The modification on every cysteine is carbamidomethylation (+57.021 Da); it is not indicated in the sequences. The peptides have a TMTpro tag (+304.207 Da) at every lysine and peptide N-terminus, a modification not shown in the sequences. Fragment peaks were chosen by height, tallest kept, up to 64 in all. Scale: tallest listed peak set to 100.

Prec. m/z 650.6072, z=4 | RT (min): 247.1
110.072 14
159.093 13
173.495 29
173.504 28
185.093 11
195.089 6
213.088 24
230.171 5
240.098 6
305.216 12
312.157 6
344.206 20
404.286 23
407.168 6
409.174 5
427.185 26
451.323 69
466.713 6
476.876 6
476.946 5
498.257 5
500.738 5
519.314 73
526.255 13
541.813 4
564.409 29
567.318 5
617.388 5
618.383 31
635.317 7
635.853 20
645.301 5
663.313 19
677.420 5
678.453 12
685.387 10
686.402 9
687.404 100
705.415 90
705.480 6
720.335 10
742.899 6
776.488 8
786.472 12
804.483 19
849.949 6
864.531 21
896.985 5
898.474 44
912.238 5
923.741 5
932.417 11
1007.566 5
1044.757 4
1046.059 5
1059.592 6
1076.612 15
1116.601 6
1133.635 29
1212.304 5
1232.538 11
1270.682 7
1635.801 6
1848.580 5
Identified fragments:
* 451.323 = y_1
* 564.409 = y_2
* 678.453 = y_3
* 864.531 = y_4
* 1076.612 = y_6
* 1133.635 = y_7
* 567.318 = y_7++
* 635.853 = y_8++
* 685.387 = y_9++
* 742.899 = y_10++
* 849.949 = y_12++
* 898.474 = y_13++
* 404.286 = b_1
* 519.314 = b_2
* 618.383 = b_3
* 705.415 = b_4
* 804.483 = b_5
* 1059.592 = y_6-NH3
* 1116.601 = y_7-NH3
* 687.404 = b_4-H2O
* 786.472 = b_5-H2O
* 677.420 = a_4
* 776.488 = a_5
* 185.093 = PD-CO internal
* 195.089 = HG internal
* 213.088 = PD internal
* 312.157 = VPD internal
* 407.168 = HGPD internal
* 427.185 = PDVD internal
* 526.255 = PDVDV internal
* 663.313 = PDVDVH internal
* 110.072 = immonium H
* 159.093 = immonium W
* 305.216 = tag ion
What it could be:
* VDVSVPDVDVHGPDWNLK | 99%
Theoretical neutral mass: 2598.3939 Da | Mass error: +2.2 ppm | Matched intensity: 77% | Backbone bonds with an ion: 15 of 17 | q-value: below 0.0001 | From protein: AHNAK nucleoprotein (Ahnak, E9Q616) | Residues: 979-996 | Neutral mass: 2598.400 Da

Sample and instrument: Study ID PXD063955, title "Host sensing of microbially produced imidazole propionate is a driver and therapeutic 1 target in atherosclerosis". The sample derives from Mus musculus. Digestion: trypsin. Fragment spectra were generated by HCD and measured on Orbitrap Fusion.